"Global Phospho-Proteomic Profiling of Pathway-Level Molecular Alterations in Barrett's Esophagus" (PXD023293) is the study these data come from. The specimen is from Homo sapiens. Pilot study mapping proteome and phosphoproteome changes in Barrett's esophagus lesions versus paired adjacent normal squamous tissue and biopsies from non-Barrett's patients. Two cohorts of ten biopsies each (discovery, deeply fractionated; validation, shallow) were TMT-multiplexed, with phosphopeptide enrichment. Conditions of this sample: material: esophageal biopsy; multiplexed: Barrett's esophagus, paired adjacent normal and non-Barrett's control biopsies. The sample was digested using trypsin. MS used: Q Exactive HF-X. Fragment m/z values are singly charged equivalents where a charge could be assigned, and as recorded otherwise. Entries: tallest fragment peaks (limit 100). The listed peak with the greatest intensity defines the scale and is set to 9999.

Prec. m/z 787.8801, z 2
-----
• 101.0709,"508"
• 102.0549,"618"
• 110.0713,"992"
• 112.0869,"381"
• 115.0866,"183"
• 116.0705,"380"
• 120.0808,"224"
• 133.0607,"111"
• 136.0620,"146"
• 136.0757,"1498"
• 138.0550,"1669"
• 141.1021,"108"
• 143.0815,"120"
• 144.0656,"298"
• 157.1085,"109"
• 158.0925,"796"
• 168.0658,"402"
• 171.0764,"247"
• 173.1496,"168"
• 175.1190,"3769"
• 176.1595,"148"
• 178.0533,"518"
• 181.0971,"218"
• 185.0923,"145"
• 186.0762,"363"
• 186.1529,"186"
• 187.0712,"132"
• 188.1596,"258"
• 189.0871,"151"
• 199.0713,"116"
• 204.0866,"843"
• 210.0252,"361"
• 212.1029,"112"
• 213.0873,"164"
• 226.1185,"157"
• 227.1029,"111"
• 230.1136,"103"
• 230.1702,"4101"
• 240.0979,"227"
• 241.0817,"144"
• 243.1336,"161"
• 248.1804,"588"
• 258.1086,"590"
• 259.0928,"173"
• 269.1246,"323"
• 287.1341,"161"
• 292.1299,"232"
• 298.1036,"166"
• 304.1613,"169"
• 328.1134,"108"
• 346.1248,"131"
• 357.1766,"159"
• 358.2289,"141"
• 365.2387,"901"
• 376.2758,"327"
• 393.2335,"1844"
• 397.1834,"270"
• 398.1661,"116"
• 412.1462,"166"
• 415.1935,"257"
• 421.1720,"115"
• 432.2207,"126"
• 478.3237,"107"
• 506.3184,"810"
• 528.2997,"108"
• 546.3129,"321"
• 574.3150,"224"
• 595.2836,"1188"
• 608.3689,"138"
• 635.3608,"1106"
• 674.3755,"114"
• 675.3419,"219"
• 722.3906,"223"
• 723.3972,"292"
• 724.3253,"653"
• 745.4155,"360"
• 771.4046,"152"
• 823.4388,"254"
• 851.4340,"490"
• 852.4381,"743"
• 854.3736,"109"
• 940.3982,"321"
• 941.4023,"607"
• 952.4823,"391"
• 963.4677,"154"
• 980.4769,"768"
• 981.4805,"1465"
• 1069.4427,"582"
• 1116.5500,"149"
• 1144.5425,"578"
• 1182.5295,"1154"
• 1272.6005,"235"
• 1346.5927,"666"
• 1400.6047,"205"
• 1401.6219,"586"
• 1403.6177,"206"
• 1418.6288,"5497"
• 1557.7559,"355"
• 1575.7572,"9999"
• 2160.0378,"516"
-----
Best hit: (+229.16)-YLESEEYQER, confident, 99%
Modified residues: a TMT 6/10/11-plex tag on the N-terminus
Theoretical neutral mass: 1573.7463 Da
Error: -0.4 ppm
Intensity explained: 39%
Neutral mass: 1573.746 Da
Stretches of unproven order: none
Matched peaks: y1 175.1190 | y2 304.1613 | y3 432.2207 | y4 595.2836 | y5 724.3253 | y7 940.3982 | y8 1069.4427 | y9 1182.5295 | b1 393.2335 | b2 506.3184 | b3 635.3608 | b4 722.3906 | b5 851.4340 | b6 980.4769 | y1-H2O 157.1085 | y1-NH3 158.0925 | y2-NH3 287.1341 | y3-NH3 415.1935 | a1 365.2387 | a2 478.3237 | a5 823.4388 | a6 952.4823 | int ESE-H2O 328.1134 | int ESE 346.1248 | int EYQ 421.1720 | Imm-Q 101.0709 | Imm-E 102.0549 | Imm-R-NH3 112.0869 | Imm-Y 136.0757 | whole tag 230.1702